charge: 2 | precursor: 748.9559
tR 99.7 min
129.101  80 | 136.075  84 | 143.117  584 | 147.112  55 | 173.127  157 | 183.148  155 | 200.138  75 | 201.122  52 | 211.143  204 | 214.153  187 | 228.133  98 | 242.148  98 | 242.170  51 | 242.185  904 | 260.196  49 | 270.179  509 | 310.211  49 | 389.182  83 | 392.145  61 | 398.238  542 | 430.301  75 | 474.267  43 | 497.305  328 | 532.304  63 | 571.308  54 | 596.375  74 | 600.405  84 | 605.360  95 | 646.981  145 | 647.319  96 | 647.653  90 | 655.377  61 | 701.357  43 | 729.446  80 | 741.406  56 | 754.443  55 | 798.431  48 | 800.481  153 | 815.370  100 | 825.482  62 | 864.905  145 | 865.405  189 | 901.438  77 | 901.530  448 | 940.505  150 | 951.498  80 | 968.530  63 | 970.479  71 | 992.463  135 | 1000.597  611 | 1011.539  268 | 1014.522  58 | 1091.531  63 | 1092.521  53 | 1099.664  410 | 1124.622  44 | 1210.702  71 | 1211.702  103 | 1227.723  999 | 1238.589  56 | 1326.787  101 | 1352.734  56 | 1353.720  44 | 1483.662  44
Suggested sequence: (cam)-IVQVVTAEAVAVLK [0.80]; or another sequence or form [0.20]
Ion assignments:
y1: 147.112
y2: 260.196
y4: 430.301
y6: 600.405
y7: 729.446
y8: 800.481
y9: 901.530
y10: 1000.597
y11: 1099.664
y12: 1227.723
y13: 1326.787
b2: 270.179
b3: 398.238
b4: 497.305
b5: 596.375
b9: 968.530
y1-H2O: 129.101
y12-NH3: 1210.702
y12-H2O++: 605.360
a1: 143.117
a2: 242.185
int. VT-CO: 173.127
int. VQ-CO: 200.138
int. VT: 201.122
int. VQ: 228.133
int. AVA: 242.148
y12-NH3 13C: 1211.702

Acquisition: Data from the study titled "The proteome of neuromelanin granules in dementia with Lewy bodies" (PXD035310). Sample from Homo sapiens. The enzyme used for digestion was trypsin. Which instrument and fragmentation? Orbitrap Fusion Lumos and HCD.